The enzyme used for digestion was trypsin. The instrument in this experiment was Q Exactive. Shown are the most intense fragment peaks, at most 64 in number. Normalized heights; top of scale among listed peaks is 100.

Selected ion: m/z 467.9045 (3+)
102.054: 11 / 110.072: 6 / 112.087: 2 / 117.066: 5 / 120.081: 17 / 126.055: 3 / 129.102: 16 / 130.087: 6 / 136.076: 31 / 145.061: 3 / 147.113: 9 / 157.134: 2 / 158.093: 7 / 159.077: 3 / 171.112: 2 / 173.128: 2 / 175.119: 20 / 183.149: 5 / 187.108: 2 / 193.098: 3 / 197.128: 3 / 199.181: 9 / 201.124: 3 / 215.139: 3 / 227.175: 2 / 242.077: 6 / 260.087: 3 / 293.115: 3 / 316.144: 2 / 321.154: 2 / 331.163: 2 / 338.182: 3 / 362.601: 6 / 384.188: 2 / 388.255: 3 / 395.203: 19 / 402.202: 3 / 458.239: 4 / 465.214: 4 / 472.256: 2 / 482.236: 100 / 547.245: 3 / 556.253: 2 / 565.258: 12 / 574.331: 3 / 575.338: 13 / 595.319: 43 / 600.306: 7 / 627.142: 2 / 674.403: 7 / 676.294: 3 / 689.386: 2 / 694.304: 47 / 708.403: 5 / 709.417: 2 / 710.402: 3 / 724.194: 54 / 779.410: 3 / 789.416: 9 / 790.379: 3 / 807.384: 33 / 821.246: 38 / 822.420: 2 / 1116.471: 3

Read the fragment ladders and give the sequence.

The precursor has m/z 467.9045 and charge 3+, which gives a neutral mass of 1400.692 Da.

From a start of water plus a proton (19.018), the y ions read from the C-terminal end:
y1 175.119: +156.101 = R
y2 338.182: +163.063 = Y
y3 395.203: +57.021 = G
y4 482.236: +87.033 = S
y5 595.319: +113.083 = L/I
y6 708.403: +113.084 = L/I
Delta mass, final y ion to intact peptide (MH+): 693.30 = a gap, left open

Stepping through the b ions from the N-terminus, beginning from a proton (1.007):
b? 402.202: +401.195 = a gap, left open
b? 565.258: +163.056 = Y
b? 694.304: +129.046 = E
b? 807.384: +113.080 = L/I

That gives [401.195]YELLSGYR; these steps do not settle the rest. L stands for leucine or isoleucine, which have the same mass.

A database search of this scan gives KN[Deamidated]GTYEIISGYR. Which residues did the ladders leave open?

- KN[Deamidated]GT: calculated 401.191, observed 401.195
Its calculated mass is 1400.694 Da, and the precursor gives 1400.692.

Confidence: 0.98
Labelled peaks: {"102.054": "imm(E)", "112.087": "imm(R-NH3)", "117.066": "internal SG-CO", "136.076": "imm(Y)", "145.061": "internal SG", "158.093": "y1-NH3", "159.077": "internal GT", "173.128": "internal IS-CO", "175.119": "y1", "199.181": "internal II-CO", "201.124": "internal IS", "227.175": "internal II", "293.115": "internal YE", "321.154": "y2-NH3", "338.182": "y2", "384.188": "b4-H2O", "395.203": "y3", "402.202": "b4", "465.214": "y4-NH3", "482.236": "y4", "547.245": "b5-H2O", "565.258": "b5", "595.319": "y5", "676.294": "b6-H2O", "694.304": "b6", "708.403": "y6", "807.384": "b7"}